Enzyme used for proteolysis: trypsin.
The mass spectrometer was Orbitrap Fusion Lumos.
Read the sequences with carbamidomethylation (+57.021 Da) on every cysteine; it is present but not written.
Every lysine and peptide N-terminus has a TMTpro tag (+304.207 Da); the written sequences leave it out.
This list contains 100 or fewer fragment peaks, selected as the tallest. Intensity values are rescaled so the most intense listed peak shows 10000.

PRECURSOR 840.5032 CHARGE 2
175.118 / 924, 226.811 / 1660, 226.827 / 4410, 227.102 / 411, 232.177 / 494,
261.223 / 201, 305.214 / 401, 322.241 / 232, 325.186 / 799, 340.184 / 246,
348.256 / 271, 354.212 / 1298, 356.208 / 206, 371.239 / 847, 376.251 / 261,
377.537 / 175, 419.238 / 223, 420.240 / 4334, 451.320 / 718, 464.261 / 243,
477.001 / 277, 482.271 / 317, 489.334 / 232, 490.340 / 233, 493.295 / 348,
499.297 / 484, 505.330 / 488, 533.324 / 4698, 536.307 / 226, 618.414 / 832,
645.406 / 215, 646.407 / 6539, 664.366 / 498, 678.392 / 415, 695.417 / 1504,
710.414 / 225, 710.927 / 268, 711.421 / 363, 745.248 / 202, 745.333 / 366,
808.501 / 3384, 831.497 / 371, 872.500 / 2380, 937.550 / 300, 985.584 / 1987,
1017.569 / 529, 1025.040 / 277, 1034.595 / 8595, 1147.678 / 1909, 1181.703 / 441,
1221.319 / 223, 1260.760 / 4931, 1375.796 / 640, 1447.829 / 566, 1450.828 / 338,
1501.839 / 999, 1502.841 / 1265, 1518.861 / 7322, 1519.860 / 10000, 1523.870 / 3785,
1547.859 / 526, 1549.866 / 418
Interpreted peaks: y1 +R = 175.118, y3 +PV = 371.239, y4 +Q = 499.297, y6 +PV = 695.417, y7 +L = 808.501, y8 +E = 937.550, y9 +P = 1034.595, y10 +L = 1147.678, y11 +L = 1260.760, b1 +D = 420.240, b2 +L = 533.324, b3 +L = 646.407, b5 +PE = 872.500, b6 +L = 985.584, b8 +PV = 1181.703, y3-17 = 354.212, y4-17 = 482.271, y6-17 = 678.392, y9-17 = 1017.569, a2 = 505.330, a3 = 618.414, parent-18^2 = 831.497, int PE = 227.102, int PVQ = 325.186, int LPE = 340.184, int PELPV = 536.307, int PELPVQ = 664.366, tag ion = 305.214
Likeliest peptide: DLLPELPVQPVR, secure, 99%
Mods: only the fixed ones; Chemical formula: C71[13C]7H131N17[15N]2O21; Calculated mass: 1678.9942 Da; Error: -1.4 ppm; Intensity explained: 57%; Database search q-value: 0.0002